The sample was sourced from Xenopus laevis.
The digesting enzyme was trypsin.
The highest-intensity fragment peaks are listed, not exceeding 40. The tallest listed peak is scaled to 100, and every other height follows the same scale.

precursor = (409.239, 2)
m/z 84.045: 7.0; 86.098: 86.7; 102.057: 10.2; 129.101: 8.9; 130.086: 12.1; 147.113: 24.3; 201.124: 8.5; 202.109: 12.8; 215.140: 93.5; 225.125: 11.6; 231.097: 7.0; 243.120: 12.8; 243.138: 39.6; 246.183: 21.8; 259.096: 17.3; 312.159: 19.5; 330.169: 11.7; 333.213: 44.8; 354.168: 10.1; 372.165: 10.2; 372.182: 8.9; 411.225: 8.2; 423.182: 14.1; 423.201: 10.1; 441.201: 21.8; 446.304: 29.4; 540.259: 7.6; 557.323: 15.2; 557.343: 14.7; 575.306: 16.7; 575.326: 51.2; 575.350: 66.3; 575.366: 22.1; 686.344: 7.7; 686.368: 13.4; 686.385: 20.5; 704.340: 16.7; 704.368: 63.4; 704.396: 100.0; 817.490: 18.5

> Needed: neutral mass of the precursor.
(m/z − 1.00728) × 2 = 816.463 Da.

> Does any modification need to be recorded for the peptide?
No reportable modification.

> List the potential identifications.
LEELSVK
Estimated confidence: 0.98

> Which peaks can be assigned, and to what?
84.045 is imm E-H2O, 86.098 is imm L/I, 102.057 is imm E, 129.101 is y(1)-H2O, 130.086 is y(1)-NH3, 147.113 is y(1), 201.124 is int(LS), 215.140 is a(2), 225.125 is b(2)-H2O, 231.097 is int(EE-CO), 243.138 is b(2), 246.183 is y(2), 259.096 is int(EE), 312.159 is int(ELS-H2O), 330.169 is int(ELS), 333.213 is y(3), 354.168 is b(3)-H2O, 372.182 is b(3), 446.304 is y(4), 557.343 is y(5)-H2O, 575.350 is y(5), 686.385 is y(6)-H2O, 704.396 is y(6), 817.490 is precursor

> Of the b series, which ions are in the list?
b2 and b3.

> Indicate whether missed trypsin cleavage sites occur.
No.

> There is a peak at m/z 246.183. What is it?
m/z 246.183: y(2), the last 2 residues (VK), charge 1+.